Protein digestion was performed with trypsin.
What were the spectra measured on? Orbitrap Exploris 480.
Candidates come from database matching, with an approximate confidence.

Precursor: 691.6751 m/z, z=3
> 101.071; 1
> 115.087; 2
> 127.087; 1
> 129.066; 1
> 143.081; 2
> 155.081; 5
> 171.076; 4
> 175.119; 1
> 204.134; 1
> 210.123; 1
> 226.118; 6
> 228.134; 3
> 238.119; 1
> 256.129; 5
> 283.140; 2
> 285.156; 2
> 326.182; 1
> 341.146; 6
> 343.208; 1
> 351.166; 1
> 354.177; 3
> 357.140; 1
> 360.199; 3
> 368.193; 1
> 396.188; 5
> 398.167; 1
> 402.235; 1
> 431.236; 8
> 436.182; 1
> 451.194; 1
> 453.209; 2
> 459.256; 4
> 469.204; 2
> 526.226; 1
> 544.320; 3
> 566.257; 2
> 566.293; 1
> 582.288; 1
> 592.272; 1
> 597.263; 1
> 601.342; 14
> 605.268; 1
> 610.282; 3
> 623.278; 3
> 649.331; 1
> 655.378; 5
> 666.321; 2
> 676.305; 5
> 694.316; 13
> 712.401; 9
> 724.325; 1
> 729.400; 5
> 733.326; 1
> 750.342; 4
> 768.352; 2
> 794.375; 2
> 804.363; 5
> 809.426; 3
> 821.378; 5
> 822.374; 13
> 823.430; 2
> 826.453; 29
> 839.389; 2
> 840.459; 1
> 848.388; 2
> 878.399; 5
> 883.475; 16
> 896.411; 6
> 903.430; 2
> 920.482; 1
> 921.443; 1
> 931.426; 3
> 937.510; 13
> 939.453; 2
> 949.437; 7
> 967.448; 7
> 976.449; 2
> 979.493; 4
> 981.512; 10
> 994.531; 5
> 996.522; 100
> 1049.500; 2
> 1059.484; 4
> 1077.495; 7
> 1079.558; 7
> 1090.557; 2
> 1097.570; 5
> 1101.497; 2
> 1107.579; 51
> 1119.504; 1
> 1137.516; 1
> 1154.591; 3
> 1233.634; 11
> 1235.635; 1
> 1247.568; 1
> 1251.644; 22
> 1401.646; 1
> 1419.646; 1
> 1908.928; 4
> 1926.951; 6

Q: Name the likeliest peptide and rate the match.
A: {"GAPGADGPAGAPGTP[Oxidation]GPQGIAGQR": 0.90}

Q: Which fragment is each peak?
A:
101.071  a2
127.087  internal PG-CO
129.066  b2
143.081  internal P[Oxidation]G-CO
155.081  internal PG
171.076  internal P[Oxidation]G
175.119  y1
226.118  b3
238.119  internal PGT-H2O
256.129  internal PGT
283.140  b4
326.182  a5
341.146  internal PGAD
354.177  b5
360.199  y3
396.188  internal P[Oxidation]GPQ
398.167  internal PGADG
431.236  y4
451.194  b6-H2O
453.209  internal P[Oxidation]GPQG
469.204  b6
526.226  b7
544.320  y5
566.293  internal P[Oxidation]GPQGI
601.342  y6
605.268  b8-H2O
623.278  b8
666.321  a9
676.305  b9-H2O
694.316  b9
729.400  y7
733.326  b10-H2O
794.375  a11
804.363  b11-H2O
809.426  y8-NH3
822.374  b11
826.453  y8
883.475  y9
976.449  b13
979.493  y10-NH3
996.522  y10
1049.500  a14
1059.484  b14-H2O
1077.495  b14
1079.558  y11-H2O
1097.570  y11
1154.591  y12
1233.634  y13-H2O
1247.568  b16
1251.644  y13
1926.951  y22-H2O

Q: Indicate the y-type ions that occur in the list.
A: y1, y3, y4, y5, y6, y7, y8, y9, y10, y11, y12 and y13.

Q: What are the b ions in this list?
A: b2, b3, b4, b5, b6, b7, b8, b9, b11, b13, b14 and b16.

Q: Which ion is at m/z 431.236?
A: The peak at m/z 431.236 comes from y4, that is, the last 4 residues (AGQR), charge 1+.

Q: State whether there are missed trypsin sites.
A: The peptide contains none.